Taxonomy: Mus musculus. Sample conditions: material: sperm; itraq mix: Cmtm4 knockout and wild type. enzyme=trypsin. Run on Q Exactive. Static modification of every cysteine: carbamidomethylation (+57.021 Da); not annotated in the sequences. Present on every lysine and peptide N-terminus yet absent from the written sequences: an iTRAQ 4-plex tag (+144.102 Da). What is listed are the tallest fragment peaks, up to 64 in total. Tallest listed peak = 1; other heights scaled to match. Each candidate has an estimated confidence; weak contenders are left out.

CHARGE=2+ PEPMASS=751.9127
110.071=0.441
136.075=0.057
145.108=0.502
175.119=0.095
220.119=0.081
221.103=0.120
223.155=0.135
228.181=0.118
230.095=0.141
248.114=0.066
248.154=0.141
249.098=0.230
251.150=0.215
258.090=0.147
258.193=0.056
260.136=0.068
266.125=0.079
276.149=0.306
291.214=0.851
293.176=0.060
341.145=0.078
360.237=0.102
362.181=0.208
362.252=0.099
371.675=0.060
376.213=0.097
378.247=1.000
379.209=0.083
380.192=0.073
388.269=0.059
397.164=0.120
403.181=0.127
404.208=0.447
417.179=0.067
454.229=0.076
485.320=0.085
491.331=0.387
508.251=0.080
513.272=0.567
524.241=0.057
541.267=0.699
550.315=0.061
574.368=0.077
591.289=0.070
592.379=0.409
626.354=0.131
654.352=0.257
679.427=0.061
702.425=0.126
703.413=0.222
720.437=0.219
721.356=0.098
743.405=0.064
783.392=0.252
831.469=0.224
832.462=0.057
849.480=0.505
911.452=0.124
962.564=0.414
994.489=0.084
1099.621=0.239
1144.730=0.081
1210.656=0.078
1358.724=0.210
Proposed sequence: MQHLEQTLSK, near certain
Formula: C59[13C]6H111N17[15N]2O19S
Calculated monoisotopic mass: 1501.8166 Da
Precursor error: -3.8 ppm
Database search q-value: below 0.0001
Residues whose order the peaks leave open: none
Ions assigned:
m/z 291.214: y1
m/z 378.247: y2
m/z 491.331: y3
m/z 592.379: y4
m/z 720.437: y5
m/z 849.480: y6
m/z 962.564: y7
m/z 1099.621: y8
m/z 550.315: y8^2
m/z 276.149: b1
m/z 404.208: b2
m/z 541.267: b3
m/z 654.352: b4
m/z 783.392: b5
m/z 911.452: b6
m/z 360.237: y2-H2O
m/z 574.368: y4-H2O
m/z 702.425: y5-H2O
m/z 703.413: y5-NH3
m/z 831.469: y6-H2O
m/z 1210.656: y9-NH3
m/z 524.241: b3-NH3
m/z 994.489: b7-H2O
m/z 248.154: a1
m/z 376.213: a2
m/z 513.272: a3
m/z 626.354: a4
m/z 743.405: parent-NH3^2
m/z 223.155: internal-HL-CO
m/z 251.150: internal-HL
m/z 266.125: internal-QH
m/z 362.181: internal-HLE-H2O
m/z 379.209: internal-QHL
m/z 380.192: internal-HLE
m/z 508.251: internal-QHLE
m/z 110.071: immonium H
m/z 145.108: tag ion